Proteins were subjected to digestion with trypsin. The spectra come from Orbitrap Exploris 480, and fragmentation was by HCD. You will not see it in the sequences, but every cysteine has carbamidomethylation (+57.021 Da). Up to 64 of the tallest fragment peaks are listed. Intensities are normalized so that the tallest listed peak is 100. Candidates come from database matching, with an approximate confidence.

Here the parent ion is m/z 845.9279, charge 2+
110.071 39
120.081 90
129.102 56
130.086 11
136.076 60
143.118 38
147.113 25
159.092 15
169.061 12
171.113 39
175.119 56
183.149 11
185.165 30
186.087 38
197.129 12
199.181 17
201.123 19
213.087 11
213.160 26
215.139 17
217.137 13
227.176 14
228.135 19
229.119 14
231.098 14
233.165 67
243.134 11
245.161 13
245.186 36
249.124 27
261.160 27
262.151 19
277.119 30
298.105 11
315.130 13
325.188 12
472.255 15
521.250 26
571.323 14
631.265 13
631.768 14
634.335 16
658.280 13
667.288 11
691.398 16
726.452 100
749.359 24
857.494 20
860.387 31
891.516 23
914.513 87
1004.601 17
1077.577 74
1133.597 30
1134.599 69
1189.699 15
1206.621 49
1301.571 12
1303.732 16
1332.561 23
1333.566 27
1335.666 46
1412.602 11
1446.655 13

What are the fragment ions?
136.076 (immonium Y), 143.118 (a2), 171.113 (b2), 175.119 (y1), 228.135 (b3), 315.130 (internal-GQE), 726.452 (y6), 857.494 (y7), 914.513 (y8), 1077.577 (y9), 1206.621 (y10), 1335.666 (y11)

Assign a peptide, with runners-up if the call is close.
1. GLGQEEYGMPIEIVR, almost certain, 99%

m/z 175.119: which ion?
The signal at m/z 175.119 is annotated y1: the last residue (R), charge 1+.